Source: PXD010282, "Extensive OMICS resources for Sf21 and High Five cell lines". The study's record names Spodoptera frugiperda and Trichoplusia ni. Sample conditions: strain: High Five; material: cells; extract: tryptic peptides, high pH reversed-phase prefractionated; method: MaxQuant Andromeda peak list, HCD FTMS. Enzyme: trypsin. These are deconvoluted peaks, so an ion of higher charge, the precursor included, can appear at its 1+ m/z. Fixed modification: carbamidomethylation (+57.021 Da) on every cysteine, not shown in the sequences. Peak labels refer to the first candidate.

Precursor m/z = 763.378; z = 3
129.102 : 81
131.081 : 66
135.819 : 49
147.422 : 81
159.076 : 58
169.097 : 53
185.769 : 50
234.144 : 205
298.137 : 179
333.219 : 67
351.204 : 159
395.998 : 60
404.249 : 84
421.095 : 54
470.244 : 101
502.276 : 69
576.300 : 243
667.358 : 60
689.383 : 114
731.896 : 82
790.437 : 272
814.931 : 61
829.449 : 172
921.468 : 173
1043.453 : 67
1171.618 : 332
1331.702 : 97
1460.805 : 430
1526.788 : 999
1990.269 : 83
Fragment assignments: y2+ +SK 234.14, y3+ +V 333.22, y4+ +A 404.25, y6+ +GD 576.30, y7+ +I 689.38, y8+ +T 790.44, y9+ +M 921.47, y13+ 1331.70, b2+ +SA 159.08, y1-H2O+ 129.10, a2+ 131.08
Possible identities:
1. SANNQEQGKPAEIMTIGDAVSK [90%]
Elemental formula: C94H158N28O36S | Theoretical neutral mass: 2287.1114 Da | Bond coverage: 9 of 21 | Neutral mass: 2287.112 Da | Termini: one end was not made by the enzyme | Order not shown by the fragments: S1-A2, N3-K9, P10-I13, G17-D18, S21-K22